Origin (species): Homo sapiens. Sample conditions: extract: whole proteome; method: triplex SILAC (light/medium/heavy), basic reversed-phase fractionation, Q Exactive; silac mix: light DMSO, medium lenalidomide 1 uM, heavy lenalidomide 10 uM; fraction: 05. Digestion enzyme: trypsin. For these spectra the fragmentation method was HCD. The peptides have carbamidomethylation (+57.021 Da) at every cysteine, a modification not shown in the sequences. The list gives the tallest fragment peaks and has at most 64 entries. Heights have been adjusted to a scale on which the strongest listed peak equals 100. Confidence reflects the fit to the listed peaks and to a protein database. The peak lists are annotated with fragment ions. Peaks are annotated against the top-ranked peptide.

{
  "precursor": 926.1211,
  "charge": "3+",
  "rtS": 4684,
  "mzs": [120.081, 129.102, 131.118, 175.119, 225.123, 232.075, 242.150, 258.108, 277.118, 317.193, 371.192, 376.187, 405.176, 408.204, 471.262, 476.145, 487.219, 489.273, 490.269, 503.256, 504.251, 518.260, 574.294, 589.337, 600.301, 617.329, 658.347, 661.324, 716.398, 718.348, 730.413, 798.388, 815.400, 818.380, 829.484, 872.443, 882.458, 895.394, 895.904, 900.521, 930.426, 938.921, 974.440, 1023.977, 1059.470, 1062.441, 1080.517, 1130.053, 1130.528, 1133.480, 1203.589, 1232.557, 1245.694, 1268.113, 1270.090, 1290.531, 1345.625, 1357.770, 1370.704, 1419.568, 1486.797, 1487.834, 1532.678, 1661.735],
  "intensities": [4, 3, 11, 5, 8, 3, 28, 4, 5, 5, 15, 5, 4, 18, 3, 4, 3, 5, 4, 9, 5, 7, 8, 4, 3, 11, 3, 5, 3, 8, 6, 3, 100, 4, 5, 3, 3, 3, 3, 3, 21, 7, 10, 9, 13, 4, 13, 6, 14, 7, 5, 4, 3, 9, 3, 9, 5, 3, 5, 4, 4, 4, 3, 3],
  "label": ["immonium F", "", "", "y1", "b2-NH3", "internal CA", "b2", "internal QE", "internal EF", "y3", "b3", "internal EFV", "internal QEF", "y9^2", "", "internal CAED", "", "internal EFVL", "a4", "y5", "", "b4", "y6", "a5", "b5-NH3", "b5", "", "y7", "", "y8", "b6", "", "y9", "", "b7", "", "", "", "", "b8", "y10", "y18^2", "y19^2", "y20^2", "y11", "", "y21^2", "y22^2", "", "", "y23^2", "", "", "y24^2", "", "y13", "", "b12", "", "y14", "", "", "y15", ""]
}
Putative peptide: LQEFVLVASKELECAEDPGSAGEAAR - 99%
PTMs: only the fixed ones
Formula: C118H190N32O43S
Calculated monoisotopic mass: 2775.3385 Da
Error: +1.1 ppm
Share of listed intensity explained: 79%
Bond coverage: 19 of 25
Species: Homo sapiens
Residues whose order the peaks leave open: L1-Q2, S9-E11, C14-A15, G22-E23